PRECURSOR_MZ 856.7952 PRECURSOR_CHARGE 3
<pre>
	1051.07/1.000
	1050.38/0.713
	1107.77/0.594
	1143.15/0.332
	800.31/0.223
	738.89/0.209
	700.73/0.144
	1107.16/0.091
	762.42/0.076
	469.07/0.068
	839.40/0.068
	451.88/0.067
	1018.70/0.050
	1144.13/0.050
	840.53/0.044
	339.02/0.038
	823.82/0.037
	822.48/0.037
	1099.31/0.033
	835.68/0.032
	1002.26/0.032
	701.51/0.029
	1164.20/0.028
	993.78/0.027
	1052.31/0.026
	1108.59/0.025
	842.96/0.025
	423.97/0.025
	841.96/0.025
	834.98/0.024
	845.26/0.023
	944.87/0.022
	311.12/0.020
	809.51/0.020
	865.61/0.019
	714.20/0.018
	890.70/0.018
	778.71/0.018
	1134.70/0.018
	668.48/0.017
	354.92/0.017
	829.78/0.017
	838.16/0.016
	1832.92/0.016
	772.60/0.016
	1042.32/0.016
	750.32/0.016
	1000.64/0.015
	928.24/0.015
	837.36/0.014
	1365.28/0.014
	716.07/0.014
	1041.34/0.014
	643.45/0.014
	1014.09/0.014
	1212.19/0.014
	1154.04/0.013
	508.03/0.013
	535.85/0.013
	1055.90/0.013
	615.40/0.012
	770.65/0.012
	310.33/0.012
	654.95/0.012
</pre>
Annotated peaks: y16^2+ at 944.87; y17^2+ +N at 1002.26; y18^2+ +P at 1050.38; y18^3+ at 700.73; y19^2+ +N at 1107.77; y19^3+ at 738.89; y20^2+ +A at 1143.15; y21^3+ +I at 800.31; b8-H2O at 822.48
Candidate sequences:
1. GLIANPNC(cam)STIQM(ox)VVALQPIREK | 90%
Modifications: carbamidomethylation on C8 and oxidation on M13 | Chemical formula: C110H190N32O34S2 | Precursor error: +2.9 ppm | Share of listed intensity explained: 49% | Protein match: Aspartate-semialdehyde dehydrogenase (asd, A0A2T5IRF1) | Location: 123-145 | Organism: Trichococcus patagoniensis | Measured neutral mass: 2567.364 Da | Order not shown by the fragments: G1-L2, C8-K23

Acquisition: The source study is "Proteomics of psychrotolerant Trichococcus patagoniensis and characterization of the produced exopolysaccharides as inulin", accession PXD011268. The sample was sourced from Trichococcus patagoniensis. Recorded for this sample: strain: DSM 18806T; material: cells; treatment: growth at 30 °C; extract: French press lysate, in-gel tryptic digest; fraction: gel slice b. The peptides result from digestion with trypsin. Measured on LTQ Orbitrap (CID). The fragment scans are low resolution (about ±0.5 m/z).